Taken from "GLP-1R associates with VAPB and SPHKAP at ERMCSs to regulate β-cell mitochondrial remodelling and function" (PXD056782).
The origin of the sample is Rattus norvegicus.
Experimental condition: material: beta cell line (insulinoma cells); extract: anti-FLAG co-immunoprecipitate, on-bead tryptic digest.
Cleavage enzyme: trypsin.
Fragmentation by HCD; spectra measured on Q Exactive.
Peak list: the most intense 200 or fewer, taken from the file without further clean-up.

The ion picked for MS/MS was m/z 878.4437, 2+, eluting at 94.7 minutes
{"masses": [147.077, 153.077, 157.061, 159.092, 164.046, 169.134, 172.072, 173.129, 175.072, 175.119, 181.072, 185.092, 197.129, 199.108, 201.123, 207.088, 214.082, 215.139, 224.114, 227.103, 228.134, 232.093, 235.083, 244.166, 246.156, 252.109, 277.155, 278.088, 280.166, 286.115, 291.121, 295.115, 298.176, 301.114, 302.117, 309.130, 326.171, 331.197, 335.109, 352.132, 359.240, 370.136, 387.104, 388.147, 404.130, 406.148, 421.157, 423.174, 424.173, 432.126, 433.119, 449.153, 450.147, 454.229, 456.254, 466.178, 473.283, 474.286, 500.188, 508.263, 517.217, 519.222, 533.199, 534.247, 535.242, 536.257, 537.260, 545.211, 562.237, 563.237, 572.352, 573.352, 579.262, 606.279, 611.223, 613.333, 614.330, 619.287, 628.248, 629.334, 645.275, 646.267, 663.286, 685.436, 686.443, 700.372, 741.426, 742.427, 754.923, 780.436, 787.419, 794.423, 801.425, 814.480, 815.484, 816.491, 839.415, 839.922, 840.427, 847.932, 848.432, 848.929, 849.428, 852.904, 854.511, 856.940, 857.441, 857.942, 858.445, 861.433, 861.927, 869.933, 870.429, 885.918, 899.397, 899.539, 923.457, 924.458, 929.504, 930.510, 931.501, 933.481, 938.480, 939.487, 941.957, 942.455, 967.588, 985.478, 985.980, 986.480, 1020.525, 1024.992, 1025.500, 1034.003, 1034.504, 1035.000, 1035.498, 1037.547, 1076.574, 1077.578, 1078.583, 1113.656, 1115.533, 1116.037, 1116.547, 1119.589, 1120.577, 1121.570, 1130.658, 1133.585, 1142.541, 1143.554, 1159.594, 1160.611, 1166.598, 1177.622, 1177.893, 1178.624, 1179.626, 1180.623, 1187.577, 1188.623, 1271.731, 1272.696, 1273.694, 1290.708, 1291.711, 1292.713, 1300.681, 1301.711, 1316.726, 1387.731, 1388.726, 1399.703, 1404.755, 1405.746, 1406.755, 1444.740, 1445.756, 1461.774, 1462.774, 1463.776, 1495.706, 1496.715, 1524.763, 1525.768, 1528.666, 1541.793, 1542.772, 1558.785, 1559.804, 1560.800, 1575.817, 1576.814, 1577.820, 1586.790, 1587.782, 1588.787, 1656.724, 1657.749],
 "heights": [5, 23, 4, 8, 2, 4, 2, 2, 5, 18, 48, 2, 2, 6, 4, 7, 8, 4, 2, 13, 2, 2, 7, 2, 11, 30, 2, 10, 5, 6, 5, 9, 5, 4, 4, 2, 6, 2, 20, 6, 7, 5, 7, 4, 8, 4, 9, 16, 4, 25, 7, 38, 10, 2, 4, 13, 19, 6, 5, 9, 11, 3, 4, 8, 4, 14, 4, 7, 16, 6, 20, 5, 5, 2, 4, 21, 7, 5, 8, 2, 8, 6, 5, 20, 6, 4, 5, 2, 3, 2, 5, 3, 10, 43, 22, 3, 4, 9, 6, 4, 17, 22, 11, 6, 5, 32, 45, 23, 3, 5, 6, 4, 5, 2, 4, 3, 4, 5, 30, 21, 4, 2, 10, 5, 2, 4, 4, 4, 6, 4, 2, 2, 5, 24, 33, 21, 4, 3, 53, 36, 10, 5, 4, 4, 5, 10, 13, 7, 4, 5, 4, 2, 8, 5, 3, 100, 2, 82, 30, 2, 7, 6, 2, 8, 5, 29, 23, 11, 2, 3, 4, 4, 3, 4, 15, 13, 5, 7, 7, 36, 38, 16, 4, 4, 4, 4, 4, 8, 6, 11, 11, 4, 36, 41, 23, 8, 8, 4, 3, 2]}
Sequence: (carb)-HNGNITFDEIVNIAR
Estimated confidence: very likely, 90%
Formula: C75H118N24O25
Mass error: +1.6 ppm
Matched intensity: 53%
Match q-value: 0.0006
Precursor neutral mass: 1754.873 Da
Residues the ladder does not order: none
Labelled peaks:
| m/z | ion |
|---|---|
| 153.077 | a1+ |
| 172.072 | internal NG |
| 175.119 | y1+ |
| 181.072 | b1+ |
| 197.129 | internal IT-H2O |
| 215.139 | internal IT |
| 228.134 | internal NI |
| 246.156 | y2+ |
| 278.088 | b2-NH3+ |
| 286.115 | internal NGN |
| 295.115 | b2+ |
| 335.109 | b3-NH3+ |
| 359.240 | y3+ |
| 449.153 | b4-NH3+ |
| 456.254 | y4-NH3+ |
| 466.178 | b4+ |
| 473.283 | y4+ |
| 474.286 | y4+ 13C |
| 562.237 | b5-NH3+ |
| 563.237 | b5-NH3+ 13C |
| 572.352 | y5+ |
| 573.352 | y5+ 13C |
| 579.262 | b5+ |
| 663.286 | b6-NH3+ |
| 685.436 | y6+ |
| 686.443 | y6+ 13C |
| 814.480 | y7+ |
| 815.484 | y7+ 13C |
| 816.491 | y7+ 13C2 |
| 869.933 | precursor-NH3++ |
| 870.429 | precursor-NH3++ 13C |
| 929.504 | y8+ |
| 930.510 | y8+ 13C |
| 1076.574 | y9+ |
| 1077.578 | y9+ 13C |
| 1078.583 | y9+ 13C2 |
| 1177.622 | y10+ |
| 1178.624 | y10+ 13C |
| 1179.626 | y10+ 13C2 |
| 1180.623 | y10+ 13C3 |
| 1272.696 | y11-H2O+ |
| 1273.694 | y11-H2O+ 13C |
| 1290.708 | y11+ |
| 1291.711 | y11+ 13C |
| 1292.713 | y11+ 13C2 |
| 1387.731 | y12-NH3+ |
| 1388.726 | y12-NH3+ 13C |
| 1404.755 | y12+ |
| 1405.746 | y12+ 13C |
| 1406.755 | y12+ 13C2 |
| 1444.740 | y13-NH3+ |
| 1461.774 | y13+ |
| 1462.774 | y13+ 13C |
| 1463.776 | y13+ 13C2 |
| 1558.785 | y14-NH3+ |
| 1575.817 | y14+ |
| 1576.814 | y14+ 13C |
| 1577.820 | y14+ 13C2 |